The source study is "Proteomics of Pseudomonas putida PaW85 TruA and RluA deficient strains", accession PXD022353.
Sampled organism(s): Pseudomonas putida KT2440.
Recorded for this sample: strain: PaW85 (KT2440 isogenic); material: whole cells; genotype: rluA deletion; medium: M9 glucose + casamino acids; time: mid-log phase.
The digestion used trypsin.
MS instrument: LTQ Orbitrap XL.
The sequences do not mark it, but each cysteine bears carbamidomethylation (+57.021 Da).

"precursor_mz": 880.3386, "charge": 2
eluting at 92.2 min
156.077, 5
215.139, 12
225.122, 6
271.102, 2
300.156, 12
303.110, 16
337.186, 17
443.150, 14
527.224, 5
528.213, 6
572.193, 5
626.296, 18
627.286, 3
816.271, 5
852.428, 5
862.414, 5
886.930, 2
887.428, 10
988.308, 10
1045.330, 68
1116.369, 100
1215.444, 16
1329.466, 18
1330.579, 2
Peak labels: 156.077 [y1]; 215.139 [a2]; 225.122 [b2-H2O]; 271.102 [y2]; 300.156 [b3]; 303.110 [internal GMN]; 443.150 [y4]; 527.224 [b5-H2O]; 528.213 [b5-NH3]; 572.193 [y5]; 626.296 [b6-H2O]; 627.286 [b6-NH3]; 816.271 [y7]; 988.308 [y9]; 1045.330 [y10]; 1116.369 [y11]; 1215.444 [y12]; 1329.466 [y13]
Peptide candidates:
1) ELGMNVAGGDDEEGDDH (very strong)
Calculated monoisotopic mass: 1758.6639 Da
Precursor mass error: -0.7 ppm
Matched intensity: 88%
Cleavages seen: 11 of 16
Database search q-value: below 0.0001
Protein match: DNA-binding transcriptional regulator NtrC (glnG, Q88CY1)
Organism: Pseudomonas putida
Measured neutral mass: 1758.663 Da
Order not fixed by the main ion series: E1-G3, G9-D10, D11-E12, G14-D15